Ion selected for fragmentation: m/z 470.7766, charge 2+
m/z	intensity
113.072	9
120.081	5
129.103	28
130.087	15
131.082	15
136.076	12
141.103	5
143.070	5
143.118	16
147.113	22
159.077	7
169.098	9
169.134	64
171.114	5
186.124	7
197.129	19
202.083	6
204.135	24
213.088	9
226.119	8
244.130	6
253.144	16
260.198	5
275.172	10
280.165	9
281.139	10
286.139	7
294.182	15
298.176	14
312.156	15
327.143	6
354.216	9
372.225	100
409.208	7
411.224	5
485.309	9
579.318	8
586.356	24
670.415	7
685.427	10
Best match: GTPVTLPAGK
P(correct): 0.99
Could also be: none in contention
PTMs: none
Monoisotopic mass: 939.5389 Da
Mass error: -0.3 ppm
Intensity explained: 70%
Cleavages seen: 8 of 9
From protein: GH11113p (Galk, Q95U34)
Position in protein: 234-243
Taxon: Drosophila melanogaster
Stretches of unproven order: G1-T2
Marked peaks:
  129.10 y1-H2O
  130.09 y1-NH3
  131.08 a2
  141.10 internal-PA-CO
  147.11 y1
  159.08 b2
  169.10 internal-PA
  169.13 internal-PV-CO
  186.12 y2-H2O
  197.13 internal-PV
  204.14 y2
  226.12 internal-PAG
  275.17 y3
  280.17 internal-TPV-H2O
  298.18 internal-TPV
  354.22 y4-H2O
  372.23 y4
  485.31 y5
  586.36 y6
  685.43 y7

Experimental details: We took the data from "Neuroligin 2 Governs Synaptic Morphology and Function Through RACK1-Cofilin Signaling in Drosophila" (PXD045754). Taxon: Drosophila melanogaster. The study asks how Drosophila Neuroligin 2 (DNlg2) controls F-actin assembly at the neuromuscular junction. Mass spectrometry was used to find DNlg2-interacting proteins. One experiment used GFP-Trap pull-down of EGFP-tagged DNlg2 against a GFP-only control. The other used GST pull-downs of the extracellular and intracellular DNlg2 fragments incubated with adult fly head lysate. Sample conditions: extract: affinity pull-down. Proteolytic enzyme: trypsin. Note that the data were acquired on Q Exactive with HCD fragmentation.